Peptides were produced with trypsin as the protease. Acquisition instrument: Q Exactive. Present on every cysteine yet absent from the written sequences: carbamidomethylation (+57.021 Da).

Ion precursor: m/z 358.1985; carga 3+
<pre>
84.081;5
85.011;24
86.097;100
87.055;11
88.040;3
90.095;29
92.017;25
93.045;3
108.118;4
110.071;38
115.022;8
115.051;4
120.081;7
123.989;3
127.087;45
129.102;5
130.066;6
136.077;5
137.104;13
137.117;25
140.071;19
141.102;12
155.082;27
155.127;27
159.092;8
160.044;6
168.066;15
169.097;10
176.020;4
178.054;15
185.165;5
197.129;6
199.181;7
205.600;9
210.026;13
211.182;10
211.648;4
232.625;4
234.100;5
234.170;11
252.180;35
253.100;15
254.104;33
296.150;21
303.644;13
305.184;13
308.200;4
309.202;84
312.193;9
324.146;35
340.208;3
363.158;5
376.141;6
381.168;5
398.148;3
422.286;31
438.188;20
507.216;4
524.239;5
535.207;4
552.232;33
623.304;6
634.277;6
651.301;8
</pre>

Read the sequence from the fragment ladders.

The precursor's neutral mass is 1071.574 Da, given m/z 358.1985 and charge 3+.

From a start of water plus a proton (19.018), the y ions read from the C-terminal end:
y1 155.127: +136.109 = K(+8.01)
y2 252.180: +97.053 = P
y3 309.202: +57.022 = G
y4 422.286: +113.084 = L/I
Intact peptide (MH+) less the final y ion: 650.29 = a gap, not read here

b ions read from the N-terminal end; the starting point is a proton (1.007):
b2 324.146: +323.139 = tentatively H + W, order unknown
b3 381.168: +57.022 = G
b4 438.188: +57.020 = G
b5 552.232: +114.044 = N
b6 651.301: +99.069 = V

So far the sequence reads [gap 323.139]GGNVLGPK(+8.01), with masses in place of the unread parts. I and L are not distinguished.

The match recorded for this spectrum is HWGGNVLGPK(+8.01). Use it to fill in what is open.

HW accounts for the 323.139 gap (calc. 323.138).
Calculated mass 1071.571 Da; observed 1071.574 Da.

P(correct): 99%
Assignments: Imm-L/I at 86.097 | Imm-N at 87.055 | Imm-H at 110.071 | internal-GG at 115.051 | internal-GP-CO at 127.087 | y1-H2O at 137.117 | internal-GP at 155.082 | y1 at 155.127 | Imm-W at 159.092 | y4++ at 211.648 | y2-H2O at 234.170 | y2 at 252.180 | a2 at 296.150 | y3 at 309.202 | b2 at 324.146 | b3-H2O at 363.158 | b3 at 381.168 | y4 at 422.286 | b4 at 438.188 | a5 at 524.239 | b5-NH3 at 535.207 | b5 at 552.232 | a6 at 623.304 | b6-NH3 at 634.277 | b6 at 651.301